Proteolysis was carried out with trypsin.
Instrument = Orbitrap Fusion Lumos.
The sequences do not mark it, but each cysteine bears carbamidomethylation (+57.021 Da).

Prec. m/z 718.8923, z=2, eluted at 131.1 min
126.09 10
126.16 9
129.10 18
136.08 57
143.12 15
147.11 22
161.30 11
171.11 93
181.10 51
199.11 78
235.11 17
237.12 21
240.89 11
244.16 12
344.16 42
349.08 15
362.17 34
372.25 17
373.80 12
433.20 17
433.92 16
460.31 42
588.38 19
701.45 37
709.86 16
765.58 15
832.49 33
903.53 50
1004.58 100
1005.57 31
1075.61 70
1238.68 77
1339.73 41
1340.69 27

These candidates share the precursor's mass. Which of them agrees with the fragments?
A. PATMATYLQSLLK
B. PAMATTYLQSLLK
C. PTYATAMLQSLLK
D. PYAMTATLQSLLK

Answer: C

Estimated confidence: 99%
Labelled peaks:
mz,ion
129.10,y1-H2O
136.08,imm. Y
147.11,y1
171.11,a2
181.10,b2-H2O
199.11,b2
235.11,int(YA)
344.16,b3-H2O
362.17,b3
460.31,y4
701.45,y6
832.49,y7
903.53,y8
1004.58,y9
1075.61,y10
1238.68,y11
1339.73,y12